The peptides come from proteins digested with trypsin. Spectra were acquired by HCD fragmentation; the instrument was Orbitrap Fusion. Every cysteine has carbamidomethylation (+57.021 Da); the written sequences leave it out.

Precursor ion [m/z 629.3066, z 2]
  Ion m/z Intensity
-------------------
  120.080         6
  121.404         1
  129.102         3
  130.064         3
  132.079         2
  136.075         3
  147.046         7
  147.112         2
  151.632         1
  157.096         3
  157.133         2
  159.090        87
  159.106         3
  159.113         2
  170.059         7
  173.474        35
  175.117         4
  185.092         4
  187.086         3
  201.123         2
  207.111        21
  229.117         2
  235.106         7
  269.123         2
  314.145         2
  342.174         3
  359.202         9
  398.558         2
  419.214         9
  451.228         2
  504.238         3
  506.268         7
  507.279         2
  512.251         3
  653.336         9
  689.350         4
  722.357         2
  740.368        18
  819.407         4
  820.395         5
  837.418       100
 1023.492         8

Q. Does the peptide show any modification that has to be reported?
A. None to report.

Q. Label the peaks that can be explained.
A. y1 +R 175.12 | y3 +PS 359.20 | y4 +F 506.27 | y5 +F 653.34 | y6 +S 740.37 | y7 +P 837.42 | y7^2 419.21 | y8 +W 1023.49 | y8^2 512.25 | b2 +SF 235.11 | y3-17 342.17 | y6-18 722.36 | y7-18 819.41 | y7-17 820.40 | a2 207.11 | internal PS-28 157.10 | internal PS 185.09 | imm(F) 120.08 | imm(W) 159.09

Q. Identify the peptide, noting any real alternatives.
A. SFWPSFFPSR
Estimated confidence: 0.99
Also possible: none

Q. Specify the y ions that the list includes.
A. y1, y3, y4, y5, y6, y7 and y8.

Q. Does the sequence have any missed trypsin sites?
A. No missed sites.